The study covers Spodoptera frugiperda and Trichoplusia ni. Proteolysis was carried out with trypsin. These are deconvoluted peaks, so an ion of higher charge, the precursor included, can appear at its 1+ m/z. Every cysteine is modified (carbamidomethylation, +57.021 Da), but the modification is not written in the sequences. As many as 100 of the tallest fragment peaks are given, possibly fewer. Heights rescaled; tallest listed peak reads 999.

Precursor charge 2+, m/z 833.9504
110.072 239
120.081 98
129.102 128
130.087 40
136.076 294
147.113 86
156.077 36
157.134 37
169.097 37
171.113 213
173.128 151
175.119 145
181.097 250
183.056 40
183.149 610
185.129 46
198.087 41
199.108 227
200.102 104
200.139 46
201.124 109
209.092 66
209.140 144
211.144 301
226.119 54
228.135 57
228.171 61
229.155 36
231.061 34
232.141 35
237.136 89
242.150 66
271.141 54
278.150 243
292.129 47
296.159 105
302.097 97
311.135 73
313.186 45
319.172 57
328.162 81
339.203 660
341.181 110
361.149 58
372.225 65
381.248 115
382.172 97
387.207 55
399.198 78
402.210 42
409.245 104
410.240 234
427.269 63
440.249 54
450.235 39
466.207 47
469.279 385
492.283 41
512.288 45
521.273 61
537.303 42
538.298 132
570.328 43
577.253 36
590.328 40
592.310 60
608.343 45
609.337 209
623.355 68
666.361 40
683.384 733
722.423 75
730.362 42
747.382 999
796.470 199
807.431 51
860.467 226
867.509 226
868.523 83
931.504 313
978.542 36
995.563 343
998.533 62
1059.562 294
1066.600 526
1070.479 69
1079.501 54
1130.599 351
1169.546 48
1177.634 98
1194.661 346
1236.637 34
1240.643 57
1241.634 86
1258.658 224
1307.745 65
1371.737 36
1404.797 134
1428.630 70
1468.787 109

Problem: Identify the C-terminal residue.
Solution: Residue: arginine (R).

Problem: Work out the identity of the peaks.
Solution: {"a2": 171.113, "y1": 175.119, "b2-18": 181.097, "b2": 199.108, "y2": 232.141, "internal AQA": 271.141, "b3-18": 278.150, "b3": 296.159, "internal IQA": 313.186, "y3": 319.172, "internal QAQ": 328.162, "internal PIQ": 339.203, "a4": 381.248, "internal QAQA": 399.198, "y4-64": 402.210, "b4": 409.245, "internal PIQA": 410.240, "internal TPIQ": 440.249, "y4": 466.207, "b5": 537.303, "internal PIQAQ": 538.298, "b6-18": 590.328, "b6": 608.343, "internal PIQAQA": 609.337, "y7-64": 683.384, "y7-17": 730.362, "y7": 747.382, "y8-64": 796.470, "b8": 807.431, "y8": 860.467, "y9-64": 867.509, "y9": 931.504, "y10-64": 995.563, "y10": 1059.562, "y11-64": 1066.600, "y11": 1130.599, "y12-64": 1194.661, "y12-18": 1240.643, "y12-17": 1241.634, "y12": 1258.658, "y13-64": 1307.745, "y13": 1371.737, "y14-64": 1404.797, "y14": 1468.787}

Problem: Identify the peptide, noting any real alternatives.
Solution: PTPIQAQAIPAIM(ox)SGR
Conf.: firm

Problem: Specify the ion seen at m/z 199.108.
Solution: For m/z 199.108, the assignment is b2: the first 2 residues (PT), charge 1+.

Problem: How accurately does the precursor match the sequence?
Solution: The theoretical value, m/z 833.9509, yields a relative error of -0.6 ppm.

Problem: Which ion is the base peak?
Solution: The peak at m/z 747.382 belongs to y7, i.e. the last 7 residues (PAIMSGR), charge 1+.

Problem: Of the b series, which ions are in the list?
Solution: b2, b3, b4, b5, b6 and b8.